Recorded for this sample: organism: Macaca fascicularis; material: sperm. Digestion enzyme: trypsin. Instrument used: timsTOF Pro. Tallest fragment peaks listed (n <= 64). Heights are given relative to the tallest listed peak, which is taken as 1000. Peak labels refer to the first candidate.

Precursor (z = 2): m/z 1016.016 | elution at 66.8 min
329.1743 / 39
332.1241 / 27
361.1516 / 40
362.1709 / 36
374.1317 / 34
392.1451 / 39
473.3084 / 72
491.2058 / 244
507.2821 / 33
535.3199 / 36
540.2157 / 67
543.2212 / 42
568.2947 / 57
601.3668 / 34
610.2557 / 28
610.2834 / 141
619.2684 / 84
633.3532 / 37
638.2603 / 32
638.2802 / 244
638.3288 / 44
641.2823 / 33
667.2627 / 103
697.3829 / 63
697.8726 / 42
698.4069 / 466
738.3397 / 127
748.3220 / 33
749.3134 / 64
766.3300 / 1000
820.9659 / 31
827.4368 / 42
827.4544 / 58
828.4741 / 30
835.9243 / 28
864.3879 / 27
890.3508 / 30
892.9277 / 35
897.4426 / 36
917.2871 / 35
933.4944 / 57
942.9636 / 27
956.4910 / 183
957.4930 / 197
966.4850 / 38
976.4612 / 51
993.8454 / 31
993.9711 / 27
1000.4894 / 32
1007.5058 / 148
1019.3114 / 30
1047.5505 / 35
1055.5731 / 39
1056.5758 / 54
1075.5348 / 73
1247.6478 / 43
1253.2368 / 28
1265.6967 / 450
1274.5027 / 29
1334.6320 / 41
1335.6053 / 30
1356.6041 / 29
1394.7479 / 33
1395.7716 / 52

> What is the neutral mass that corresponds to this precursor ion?
From (m/z − 1.00728) × 2 we get 2030.017 Da.

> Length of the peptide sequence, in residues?
Residue count: 17.

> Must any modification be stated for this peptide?
No, there is none to report.

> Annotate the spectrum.
y4 = 473.31; y5 +Q = 601.37; y6 +P = 698.41; y7 +E = 827.45; y8 +E = 956.49; y9 +V = 1055.57; y11 +PL = 1265.70; y11 2+ = 633.35; y12 2+ +Q = 697.38; y16 2+ = 966.49; b3 +VFD = 362.17; b4 +E = 491.21; b5 +F = 638.28; b6 +Q = 766.33; b8 +PL = 976.46; b9 +V = 1075.53; y16-H2O 2+ = 957.49; b6-H2O = 748.32; b6-NH3 = 749.31; a5 = 610.28; a6 = 738.34; parent-NH3 2+ = 1007.51; internal PLVEE = 568.29

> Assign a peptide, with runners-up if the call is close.
VFDEFQPLVEEPQNLVK
P(correct): 0.99

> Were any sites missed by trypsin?
It has none.